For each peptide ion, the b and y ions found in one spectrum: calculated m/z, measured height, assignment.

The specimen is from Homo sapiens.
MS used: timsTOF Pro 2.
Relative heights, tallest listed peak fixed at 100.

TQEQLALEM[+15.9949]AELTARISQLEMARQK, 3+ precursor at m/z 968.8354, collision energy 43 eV
487.215 35 b4
600.299 16 b5
671.336 48 b6
766.422 33 y13^2
784.420 50 b7
913.463 18 b8
996.522 25 y17^2
1061.043 42 y18^2
1117.585 100 y19^2
1153.104 24 y20^2
1209.646 23 y21^2
1273.675 54 y22^2
1338.196 23 y23^2

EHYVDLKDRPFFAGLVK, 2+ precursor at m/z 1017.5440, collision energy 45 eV
267.109 100 b2
430.172 44 b3
644.267 52 b5
757.352 38 b6
878.513 49 y8
1000.473 35 b8
1034.615 57 y9
1604.916 42 y14

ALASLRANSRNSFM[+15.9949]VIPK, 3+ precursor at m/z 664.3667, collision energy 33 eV
256.166 47 b3
690.359 69 y12^2
694.873 38 b13^2
868.467 100 y15^2
903.986 82 y16^2
922.994 65 b17^2
960.528 46 y17^2

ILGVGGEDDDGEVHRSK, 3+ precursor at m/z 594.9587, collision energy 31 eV
234.145 42 y2
284.197 29 b3
383.265 19 b4
390.246 19 y3
464.236 32 y8^2
527.305 16 y4
626.373 29 y5
643.784 31 y11^2
672.295 31 y12^2
700.805 79 y13^2
750.340 44 y14^2
778.850 100 y15^2
812.437 21 y7
835.392 36 y16^2
927.464 16 y8
1042.491 21 y9
1157.518 7 y10
1286.561 22 y11
1343.582 15 y12
1400.604 6 y13

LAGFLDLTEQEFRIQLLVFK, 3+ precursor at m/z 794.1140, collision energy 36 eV
374.242 50 y6^2
389.218 58 b4
393.250 58 y3
582.369 80 y9^2
617.329 83 b6
730.413 45 b7
775.440 69 y12^2
825.964 54 y13^2
940.020 43 y15^2
996.562 64 y16^2
1098.607 96 y18^2
1134.125 100 y19^2
1163.730 52 y9

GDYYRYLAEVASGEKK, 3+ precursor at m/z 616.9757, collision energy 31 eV
274.656 14 y5^2
275.208 10 y2
310.174 13 y6^2
328.145 14 b5^2
336.119 13 b3
359.708 20 y7^2
404.250 14 y3
409.677 12 b6^2
424.230 9 y8^2
459.748 13 y9^2
461.272 26 y4
466.219 37 b7^2
501.738 19 b8^2
516.290 6 y10^2
548.304 100 y5
566.259 54 b9^2
615.793 11 b10^2
619.341 31 y6
651.312 19 b11^2
655.283 3 b5
675.872 10 y12^2
694.828 5 b12^2
718.409 74 y7
757.404 23 y13^2
787.860 16 b14^2
818.347 40 b6
838.936 18 y14^2
847.452 23 y8
918.489 21 y9
931.431 23 b7
1002.468 28 b8
1031.573 9 y10
1131.510 64 b9
1194.636 8 y11
1230.579 15 b10
1301.616 4 b11
1388.648 3 b12

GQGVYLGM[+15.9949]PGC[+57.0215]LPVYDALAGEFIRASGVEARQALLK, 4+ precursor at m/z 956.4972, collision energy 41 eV
342.177 100 b4
505.241 59 b5
618.325 71 b6
675.346 50 b7
822.381 72 b8
928.557 38 y8
958.539 78 y18^2
1050.600 66 y20^2
1136.486 52 b11
1189.645 42 y22^2
1239.179 66 y23^2
1249.570 32 b12
1291.133 63 b24^2
1344.248 55 y25^2

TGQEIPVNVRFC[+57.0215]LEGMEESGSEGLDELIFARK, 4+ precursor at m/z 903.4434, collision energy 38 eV
287.135 44 b3
416.178 29 b4
496.282 36 y8^2
521.319 21 y4
529.262 100 b5
581.335 24 y10^2
626.314 15 b6
634.404 16 y5
725.383 16 b7
747.488 13 y6
761.399 22 y14^2
839.426 15 b8
876.530 18 y7
890.442 22 y16^2
984.473 14 y18^2
1048.994 16 y19^2
1104.641 9 y9
1105.536 16 y20^2
1161.663 9 y10
1185.551 16 y21^2
1225.552 11 b22^2
1254.062 17 b23^2

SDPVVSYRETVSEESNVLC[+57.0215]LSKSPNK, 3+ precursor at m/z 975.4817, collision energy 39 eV
358.208 87 y3
445.241 93 y4
573.321 37 y10^2
573.336 85 y5
846.417 100 y15^2
939.939 73 b17^2
1046.566 26 y9
1233.611 70 b11